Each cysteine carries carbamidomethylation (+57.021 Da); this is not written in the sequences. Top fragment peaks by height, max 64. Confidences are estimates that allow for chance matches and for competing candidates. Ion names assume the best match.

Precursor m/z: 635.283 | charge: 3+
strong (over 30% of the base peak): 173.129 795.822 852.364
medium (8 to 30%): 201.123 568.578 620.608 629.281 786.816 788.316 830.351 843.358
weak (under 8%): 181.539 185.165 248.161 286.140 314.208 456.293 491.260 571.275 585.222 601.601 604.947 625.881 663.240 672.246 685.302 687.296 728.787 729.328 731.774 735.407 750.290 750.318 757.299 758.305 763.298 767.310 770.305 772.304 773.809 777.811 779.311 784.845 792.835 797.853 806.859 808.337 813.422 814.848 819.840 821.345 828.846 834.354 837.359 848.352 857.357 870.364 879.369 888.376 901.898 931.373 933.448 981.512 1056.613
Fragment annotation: 248.161 (y2+) | 735.407 (y6+) | 888.376 (y7+) | 687.296 (y12++) | 767.310 (y13++) | 795.822 (y14++) | 852.364 (y15++) | 568.578 (y15+++) | 901.898 (y16++) | 601.601 (y16+++) | 201.123 (b2+) | 314.208 (b3+) | 585.222 (b11++) | 772.304 (b14++) | 828.846 (b15++) | 879.369 (b16++) | 870.364 (y7-H2O+) | 758.305 (y13-H2O++) | 786.816 (y14-H2O++) | 843.358 (y15-H2O++) | 763.298 (b14-H2O++) | 819.840 (b15-H2O++) | 173.129 (a2+) | 629.281 (p-H2O+++)
Ranking:
* TVIGCSGFHGDCLTLTK plus a calcium ion in place of two protons (+37.947 Da), site not determined 90%
Observed mass: 1902.827 Da

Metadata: This one is from Homo sapiens. In situ photo-crosslinking (SDA, UV) of HCT116 cells with a tagged proteasome subunit, followed by pull-down and crosslinking mass spectrometry to map proteasome interactions. These runs are size-exclusion fractions of enriched crosslinked peptides from the 26S proteasome, measured with a BoxCar method. Experimental condition: treatment: in situ SDA crosslinking with UV; fraction: SEC fraction 9. Proteins were subjected to digestion with trypsin. The data come from Orbitrap Eclipse.